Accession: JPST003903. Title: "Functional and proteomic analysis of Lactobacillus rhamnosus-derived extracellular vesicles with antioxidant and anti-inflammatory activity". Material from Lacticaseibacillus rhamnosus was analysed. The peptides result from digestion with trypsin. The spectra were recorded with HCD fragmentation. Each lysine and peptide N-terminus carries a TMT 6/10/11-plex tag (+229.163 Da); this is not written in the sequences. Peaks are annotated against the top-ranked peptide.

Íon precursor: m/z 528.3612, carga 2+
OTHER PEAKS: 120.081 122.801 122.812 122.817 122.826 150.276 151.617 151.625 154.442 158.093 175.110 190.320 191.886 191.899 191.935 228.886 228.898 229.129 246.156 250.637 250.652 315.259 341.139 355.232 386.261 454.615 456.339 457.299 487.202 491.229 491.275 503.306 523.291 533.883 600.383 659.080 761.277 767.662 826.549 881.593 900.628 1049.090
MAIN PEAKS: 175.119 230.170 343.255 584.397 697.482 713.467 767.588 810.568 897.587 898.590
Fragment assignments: 175.119 is y1, 246.156 is y2, 600.383 is y5, 713.467 is y6, 343.255 is b1, 456.339 is b2, 584.397 is b3, 697.482 is b4, 810.568 is b5, 158.093 is y1-NH3, 229.129 is y2-NH3, 315.259 is a1, 355.232 is internal IQI, 230.170 is cleaved tag
Best match: LIQILAR, probability 98%
Modified residues: only the fixed ones | Calculated monoisotopic mass: 1054.7066 Da | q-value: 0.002 | Measured neutral mass: 1054.708 Da